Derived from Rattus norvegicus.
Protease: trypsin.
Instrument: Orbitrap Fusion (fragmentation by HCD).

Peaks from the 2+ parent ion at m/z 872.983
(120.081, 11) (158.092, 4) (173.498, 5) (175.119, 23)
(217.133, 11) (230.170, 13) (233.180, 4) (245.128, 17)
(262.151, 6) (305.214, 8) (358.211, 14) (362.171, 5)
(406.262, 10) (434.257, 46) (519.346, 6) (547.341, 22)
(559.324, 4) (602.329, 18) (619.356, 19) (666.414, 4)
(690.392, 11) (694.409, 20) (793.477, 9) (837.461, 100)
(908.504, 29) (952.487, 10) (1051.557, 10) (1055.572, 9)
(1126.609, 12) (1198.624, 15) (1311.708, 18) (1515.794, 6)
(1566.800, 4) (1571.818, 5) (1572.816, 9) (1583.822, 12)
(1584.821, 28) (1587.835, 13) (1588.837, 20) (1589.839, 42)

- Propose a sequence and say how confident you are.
  [+304.2071]-EIFVDFAPFLSR (confidence 0.99)

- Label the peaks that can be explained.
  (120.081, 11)[immonium F] (158.092, 4)[y1-NH3] (173.498, 5)[?] (175.119, 23)[y1]
(217.133, 11)[int(PF-CO)] (230.170, 13)[?] (233.180, 4)[?] (245.128, 17)[int(PF)]
(262.151, 6)[y2] (305.214, 8)[cleaved tag] (358.211, 14)[y3-NH3] (362.171, 5)[int(FVD)]
(406.262, 10)[a1] (434.257, 46)[b1] (519.346, 6)[a2] (547.341, 22)[b2]
(559.324, 4)[?] (602.329, 18)[y5-NH3] (619.356, 19)[y5] (666.414, 4)[a3]
(690.392, 11)[y6] (694.409, 20)[b3] (793.477, 9)[b4] (837.461, 100)[y7]
(908.504, 29)[b5] (952.487, 10)[y8] (1051.557, 10)[y9] (1055.572, 9)[b6]
(1126.609, 12)[b7] (1198.624, 15)[y10] (1311.708, 18)[y11] (1515.794, 6)[?]
(1566.800, 4)[?] (1571.818, 5)[?] (1572.816, 9)[?] (1583.822, 12)[?]
(1584.821, 28)[?] (1587.835, 13)[?] (1588.837, 20)[?] (1589.839, 42)[?]